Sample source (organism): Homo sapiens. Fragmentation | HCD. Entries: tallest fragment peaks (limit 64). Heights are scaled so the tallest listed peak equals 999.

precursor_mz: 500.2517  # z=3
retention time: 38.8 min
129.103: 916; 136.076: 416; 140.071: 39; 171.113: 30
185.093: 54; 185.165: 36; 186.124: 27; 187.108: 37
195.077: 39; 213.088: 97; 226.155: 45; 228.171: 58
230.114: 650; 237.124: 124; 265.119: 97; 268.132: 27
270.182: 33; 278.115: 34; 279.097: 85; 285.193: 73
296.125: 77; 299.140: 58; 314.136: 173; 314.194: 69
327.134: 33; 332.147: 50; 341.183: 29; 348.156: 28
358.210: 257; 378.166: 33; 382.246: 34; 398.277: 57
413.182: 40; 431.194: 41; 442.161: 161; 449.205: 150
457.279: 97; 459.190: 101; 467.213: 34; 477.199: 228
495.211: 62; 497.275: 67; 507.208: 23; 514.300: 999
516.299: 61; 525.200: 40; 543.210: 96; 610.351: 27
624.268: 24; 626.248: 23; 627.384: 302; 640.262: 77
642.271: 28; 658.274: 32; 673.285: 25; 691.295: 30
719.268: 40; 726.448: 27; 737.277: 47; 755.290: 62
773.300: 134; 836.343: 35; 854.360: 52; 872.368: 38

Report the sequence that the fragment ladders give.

In neutral form, the 3+ precursor at m/z 500.2517 has a mass of 1497.733 Da.

y ladder from the C-terminus, baseline water + proton = 19.018:
y2 230.114: +211.096 = a gap that fits N + P (order open)
y3 358.210: +128.096 = K
y4 457.279: +99.069 = V
y5 514.300: +57.021 = G
y6 627.384: +113.084 = L/I
y7 726.448: +99.064 = V
Step from the final y ion to the whole peptide (MH+): 772.29 = a gap, not read here

b ions: N-terminus first, starting mass one proton (1.007):
b? 332.147: +331.140 = a gap, not read here
b? 495.211: +163.064 = Y
b? 658.274: +163.063 = Y
b? 773.300: +115.026 = D
b? 872.368: +99.068 = V

Sequence with mass gaps: (331.140 Da)YYDVLGVK(211.096 Da). L is written for L/I.

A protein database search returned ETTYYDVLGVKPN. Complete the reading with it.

331.140: ETT, 331.138 by calculation
211.096: PN, 211.096 by calculation
Calculated mass 1497.735 Da; observed 1497.733 Da.

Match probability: 0.99
Annotation:
mz,ion
230.114,y2
358.210,y3
457.279,y4
514.300,y5
627.384,y6
314.194,y6^2
726.448,y7
332.147,b3
495.211,b4
658.274,b5
773.300,b6
872.368,b7
341.183,y3-NH3
497.275,y5-NH3
610.351,y6-NH3
213.088,b2-H2O
314.136,b3-H2O
477.199,b4-H2O
640.262,b5-H2O
755.290,b6-H2O
854.360,b7-H2O
467.213,a4
171.113,int LG
226.155,int KP
228.171,int VK
237.124,int TY-CO
265.119,int TY
270.182,int VLG
279.097,int YD
285.193,int GVK
299.140,int YY-CO
327.134,int YY
378.166,int YDV
382.246,int GVKP
398.277,int LGVK
442.161,int YYD
543.210,int TYYD
136.076,imm(Y)